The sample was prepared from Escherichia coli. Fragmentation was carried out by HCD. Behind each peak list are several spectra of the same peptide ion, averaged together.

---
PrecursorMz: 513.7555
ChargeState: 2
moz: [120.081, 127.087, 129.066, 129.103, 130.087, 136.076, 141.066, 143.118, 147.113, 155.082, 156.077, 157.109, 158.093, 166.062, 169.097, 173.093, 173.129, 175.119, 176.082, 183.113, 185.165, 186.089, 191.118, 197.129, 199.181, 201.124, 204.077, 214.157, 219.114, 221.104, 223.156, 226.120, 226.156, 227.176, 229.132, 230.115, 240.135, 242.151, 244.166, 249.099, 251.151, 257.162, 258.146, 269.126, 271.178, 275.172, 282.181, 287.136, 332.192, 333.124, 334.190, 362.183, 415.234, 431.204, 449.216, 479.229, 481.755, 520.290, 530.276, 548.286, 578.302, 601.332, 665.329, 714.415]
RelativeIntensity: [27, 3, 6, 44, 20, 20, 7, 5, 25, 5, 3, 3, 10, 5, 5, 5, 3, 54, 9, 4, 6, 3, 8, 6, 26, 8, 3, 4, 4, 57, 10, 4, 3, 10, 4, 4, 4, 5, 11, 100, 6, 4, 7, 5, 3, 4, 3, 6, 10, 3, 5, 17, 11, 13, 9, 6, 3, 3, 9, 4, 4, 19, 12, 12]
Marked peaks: y1 at 147.113, y2 at 275.172, y3 at 332.192, y4 at 479.229, y5 at 578.302, y6 at 665.329, b2 at 249.099, b3 at 362.183, b4 at 449.216, b5 at 548.286, y1-H2O at 129.103, y1-NH3 at 130.087, y2-H2O at 257.162, y2-NH3 at 258.146, y4-CH4SO at 415.234, y6-CH4SO at 601.332, y7-CH4SO at 714.415, b4-H2O at 431.204, b5-H2O at 530.276, a2 at 221.104, a3 at 334.190, a5 at 520.290, parent-CH4SO++ at 481.755, int GQ-CO at 158.093, int LS-CO at 173.129, int LS-H2O at 183.113, int GQ at 186.089, int LS at 201.124, int HL-CO at 223.156, int HL at 251.151, int M[Oxidation]GQ at 333.124
Candidates, best first:
1) Q[Gln->pyro-Glu]HLSVM[Oxidation]GQK | 0.99
Theoretical neutral mass: 1025.4964 Da; Matched intensity: 62%; Bonds covered: 7 of 8; Taxon: Escherichia coli; Residues whose order the peaks leave open: Q1-H2